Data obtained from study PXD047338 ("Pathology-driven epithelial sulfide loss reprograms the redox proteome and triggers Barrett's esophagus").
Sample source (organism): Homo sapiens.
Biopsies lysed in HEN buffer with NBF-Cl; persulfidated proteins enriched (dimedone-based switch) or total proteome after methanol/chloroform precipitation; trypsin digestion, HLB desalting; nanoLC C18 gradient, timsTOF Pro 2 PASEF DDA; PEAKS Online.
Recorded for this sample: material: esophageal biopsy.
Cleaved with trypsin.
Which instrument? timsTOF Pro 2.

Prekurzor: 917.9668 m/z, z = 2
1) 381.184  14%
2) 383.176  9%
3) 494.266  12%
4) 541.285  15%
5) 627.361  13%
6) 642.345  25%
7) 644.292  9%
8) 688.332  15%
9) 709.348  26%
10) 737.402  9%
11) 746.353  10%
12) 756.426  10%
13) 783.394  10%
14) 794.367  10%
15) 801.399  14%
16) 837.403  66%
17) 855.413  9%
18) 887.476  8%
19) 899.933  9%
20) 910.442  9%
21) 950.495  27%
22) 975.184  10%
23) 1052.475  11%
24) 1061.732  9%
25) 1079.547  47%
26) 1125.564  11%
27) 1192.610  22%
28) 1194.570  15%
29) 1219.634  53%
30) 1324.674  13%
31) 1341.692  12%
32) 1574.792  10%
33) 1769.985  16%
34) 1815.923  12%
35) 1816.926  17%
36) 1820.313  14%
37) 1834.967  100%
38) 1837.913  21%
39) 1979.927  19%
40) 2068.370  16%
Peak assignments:
- 381.184: y3
- 494.266: y4
- 709.348: y6
- 756.426: b7
- 837.403: y7
- 950.495: y8
- 1079.547: y9
- 1192.610: y10
- 1324.674: b12-NH3
- 1341.692: b12
Assignment: TLQ(+0.98)GLEIELQSQLSM(+15.99)K (35%); else TIQ(+0.98)GLEIELQSQLSM(+15.99)K (35%); else TLQGLEIELQSQLSM(+15.99)K isolated at M+1 (10%); else none of these (20%)
Precursor neutral mass: 1833.919 Da